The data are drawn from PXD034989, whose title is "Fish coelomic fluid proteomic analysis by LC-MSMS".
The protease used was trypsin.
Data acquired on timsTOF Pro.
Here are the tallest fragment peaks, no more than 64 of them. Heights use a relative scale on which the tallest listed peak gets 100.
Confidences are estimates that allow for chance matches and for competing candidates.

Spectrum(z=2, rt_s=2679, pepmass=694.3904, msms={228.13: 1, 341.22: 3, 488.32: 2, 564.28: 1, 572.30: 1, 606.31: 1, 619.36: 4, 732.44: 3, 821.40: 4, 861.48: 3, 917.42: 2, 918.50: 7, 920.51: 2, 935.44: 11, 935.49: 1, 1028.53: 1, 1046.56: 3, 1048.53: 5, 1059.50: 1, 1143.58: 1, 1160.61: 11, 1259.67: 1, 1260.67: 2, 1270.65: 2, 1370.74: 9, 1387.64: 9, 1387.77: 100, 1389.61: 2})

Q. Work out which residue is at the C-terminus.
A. Arginine, written R.

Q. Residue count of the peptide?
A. Number of residues: 12.

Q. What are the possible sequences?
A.
- KVNQGELMLSLR | secure, 99%

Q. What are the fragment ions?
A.
ion	m/z
y4	488.32
y5	619.36
y6	732.44
y7	861.48
y8	918.50
y9	1046.56
y10	1160.61
y11	1259.67
y10-NH3	1143.58
prec	1387.77

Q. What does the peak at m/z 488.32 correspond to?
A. m/z 488.32 corresponds to y4, i.e. the last 4 residues (LSLR), charge 1+.